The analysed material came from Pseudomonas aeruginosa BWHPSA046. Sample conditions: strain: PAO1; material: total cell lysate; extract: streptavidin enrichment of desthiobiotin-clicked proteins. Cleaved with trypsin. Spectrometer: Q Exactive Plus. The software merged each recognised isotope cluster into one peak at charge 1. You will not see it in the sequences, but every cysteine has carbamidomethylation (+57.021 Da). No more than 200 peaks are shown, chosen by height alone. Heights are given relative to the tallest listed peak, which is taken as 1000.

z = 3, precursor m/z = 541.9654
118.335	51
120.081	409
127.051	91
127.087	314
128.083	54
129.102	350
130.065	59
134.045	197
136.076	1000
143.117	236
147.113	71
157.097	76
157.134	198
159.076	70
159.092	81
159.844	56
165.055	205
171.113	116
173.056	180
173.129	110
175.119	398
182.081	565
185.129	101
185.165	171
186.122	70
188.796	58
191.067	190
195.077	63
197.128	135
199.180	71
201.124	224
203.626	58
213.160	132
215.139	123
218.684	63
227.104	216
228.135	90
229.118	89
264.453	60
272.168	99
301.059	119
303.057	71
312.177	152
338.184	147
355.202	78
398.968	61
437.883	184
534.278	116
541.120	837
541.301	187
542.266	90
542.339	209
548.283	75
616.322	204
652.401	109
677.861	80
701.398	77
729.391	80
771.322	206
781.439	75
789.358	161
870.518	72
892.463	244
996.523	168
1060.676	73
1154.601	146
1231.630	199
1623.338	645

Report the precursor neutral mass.
Computed: 1622.874 Da. Method: (m/z − 1.00728) × 3.

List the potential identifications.
VGLTVSASQELNIHR
ID confidence: 99%
Close rivals: nothing close

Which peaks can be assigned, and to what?
* 129.102 = a(2)
* 157.097 = b(2)
* 175.119 = y(1)
* 312.177 = y(2)
* 534.278 = y(9)++
* 652.401 = y(5)
* 677.861 = y(12)++
* 781.439 = y(6)
* 892.463 = y(7)-NH3
* 996.523 = y(8)
* 1154.601 = y(10)

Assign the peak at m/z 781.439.
m/z 781.439 is identified as y(6), representing the last 6 residues (ELNIHR), charge 1+.

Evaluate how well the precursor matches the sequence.
The m/z calculates to 541.9653, so the error is +0.2 ppm.